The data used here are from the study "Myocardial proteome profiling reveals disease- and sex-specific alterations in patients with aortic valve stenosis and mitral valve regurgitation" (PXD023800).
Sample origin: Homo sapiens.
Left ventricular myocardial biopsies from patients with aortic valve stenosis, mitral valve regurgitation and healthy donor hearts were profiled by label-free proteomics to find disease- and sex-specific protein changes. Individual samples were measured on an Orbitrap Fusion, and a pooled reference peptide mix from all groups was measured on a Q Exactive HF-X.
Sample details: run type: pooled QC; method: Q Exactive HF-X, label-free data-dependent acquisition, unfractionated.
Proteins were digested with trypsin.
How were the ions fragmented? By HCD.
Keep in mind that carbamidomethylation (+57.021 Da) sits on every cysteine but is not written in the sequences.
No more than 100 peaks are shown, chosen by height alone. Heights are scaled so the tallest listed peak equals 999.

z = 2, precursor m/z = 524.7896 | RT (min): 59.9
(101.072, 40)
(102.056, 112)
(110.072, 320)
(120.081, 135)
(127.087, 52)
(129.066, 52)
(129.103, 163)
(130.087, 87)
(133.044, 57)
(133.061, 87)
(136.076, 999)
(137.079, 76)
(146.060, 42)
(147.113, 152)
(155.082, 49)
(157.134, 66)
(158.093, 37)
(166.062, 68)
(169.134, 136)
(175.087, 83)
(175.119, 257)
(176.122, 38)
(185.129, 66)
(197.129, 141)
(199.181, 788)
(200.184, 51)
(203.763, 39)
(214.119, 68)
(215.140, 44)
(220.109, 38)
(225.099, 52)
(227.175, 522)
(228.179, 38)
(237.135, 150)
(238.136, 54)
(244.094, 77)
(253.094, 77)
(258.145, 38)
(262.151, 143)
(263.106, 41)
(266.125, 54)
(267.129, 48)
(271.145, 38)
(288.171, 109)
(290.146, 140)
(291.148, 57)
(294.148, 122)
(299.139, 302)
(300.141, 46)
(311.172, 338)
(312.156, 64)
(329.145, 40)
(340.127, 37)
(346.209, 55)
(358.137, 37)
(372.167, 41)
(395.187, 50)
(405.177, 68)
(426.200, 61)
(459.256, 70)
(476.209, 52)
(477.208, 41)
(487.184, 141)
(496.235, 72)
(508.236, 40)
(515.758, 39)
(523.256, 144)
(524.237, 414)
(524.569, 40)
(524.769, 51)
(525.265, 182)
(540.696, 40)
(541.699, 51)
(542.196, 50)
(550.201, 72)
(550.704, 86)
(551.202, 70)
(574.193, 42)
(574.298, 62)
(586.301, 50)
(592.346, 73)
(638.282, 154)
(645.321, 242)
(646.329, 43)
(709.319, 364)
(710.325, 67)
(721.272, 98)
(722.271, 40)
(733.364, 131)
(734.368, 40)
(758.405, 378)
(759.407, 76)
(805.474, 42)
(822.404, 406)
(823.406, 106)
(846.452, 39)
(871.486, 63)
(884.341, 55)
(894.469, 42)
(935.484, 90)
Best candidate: ILIADTQM(+15.99)K
P(correct): 99%
Modifications: oxidation on M8; Elemental formula: C45H81N11O15S; Monoisotopic mass: 1047.5634 Da; Intensity explained: 35%; Cleavages seen: 6 of 8; Order not shown by the fragments: D5-Q7
Fragment matches:
101.072 imm Q
129.103 y1-H2O
130.087 y1-NH3
147.113 y1
199.181 a2
200.184 a2 M+1
227.175 b2
228.179 b2 M+1
294.148 y2
405.177 y3-NH3
459.256 y4-CH4SO
638.282 y5
645.321 y6-CH4SO
646.329 y6-CH4SO M+1
709.319 y6
710.325 y6 M+1
758.405 y7-CH4SO
759.407 y7-CH4SO M+1
822.404 y7
823.406 y7 M+1
871.486 y8-CH4SO
935.484 y8